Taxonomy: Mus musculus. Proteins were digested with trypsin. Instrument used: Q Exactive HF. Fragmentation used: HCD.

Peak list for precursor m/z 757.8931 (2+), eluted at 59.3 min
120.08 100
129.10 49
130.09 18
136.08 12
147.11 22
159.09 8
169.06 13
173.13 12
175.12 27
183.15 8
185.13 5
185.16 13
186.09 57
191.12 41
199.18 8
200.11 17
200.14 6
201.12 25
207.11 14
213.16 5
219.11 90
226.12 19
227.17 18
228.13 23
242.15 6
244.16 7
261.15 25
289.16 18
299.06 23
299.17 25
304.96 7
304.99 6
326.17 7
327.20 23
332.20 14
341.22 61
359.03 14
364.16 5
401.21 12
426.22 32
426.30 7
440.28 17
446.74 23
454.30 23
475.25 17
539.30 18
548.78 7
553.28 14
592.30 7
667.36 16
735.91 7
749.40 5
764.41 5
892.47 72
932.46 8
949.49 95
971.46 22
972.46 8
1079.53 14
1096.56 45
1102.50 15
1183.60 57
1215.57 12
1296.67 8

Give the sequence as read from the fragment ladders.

Precursor: m/z 757.8931; charge: 2+; neutral mass: 1513.772 Da.

y series, C-terminal end first, starting from the mass of water plus a proton (19.018):
y1 175.12: +156.10 = R
y2 289.16: +114.04 = N
y3 426.22: +137.06 = H
y4 539.30: +113.08 = L/I
y5 667.36: +128.06 = Q
y7 892.47: +225.11 = a gap (could be P + Q, in either order)
y8 949.49: +57.02 = G
y9 1096.56: +147.07 = F
y10 1183.60: +87.04 = S
y11 1296.67: +113.07 = L/I
Beyond the last y ion, up to the whole peptide (MH+): 218.11 = a gap (could be A + F, in either order)

For the b series, read from the N-terminus and start from a proton (1.007):
b2 219.11: +218.10 = a gap (could be A + F, in either order)
b3 332.20: +113.09 = L/I

Combined: [gap 218.10]LSFG[gap 225.11]QLHNR. These steps give only the mass of each gap. Leu and Ile weigh the same, so both are written L.

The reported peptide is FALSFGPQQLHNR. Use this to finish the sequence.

The gap of 218.10 is FA, calculated 218.106.
The gap of 225.11 is PQ, calculated 225.111.
The whole peptide comes to 1513.779 Da, against 1513.772 measured.

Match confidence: 99%
Assigned peaks: immonium F 120.08; int(LS-CO) 173.13; y(1) 175.12; int(AL) 185.13; a(2) 191.12; int(LS) 201.12; b(2) 219.11; int(PQ) 226.12; int(QL) 242.15; y(2) 289.16; b(3) 332.20; b(4)-H2O 401.21; y(3) 426.22; y(7)^2 446.74; y(8)^2 475.25; y(4) 539.30; y(9)^2 548.78; y(10)^2 592.30; y(5) 667.36; y(7) 892.47; y(8)-NH3 932.46; y(8) 949.49; y(9)-NH3 1079.53; y(9) 1096.56; y(10) 1183.60; y(11) 1296.67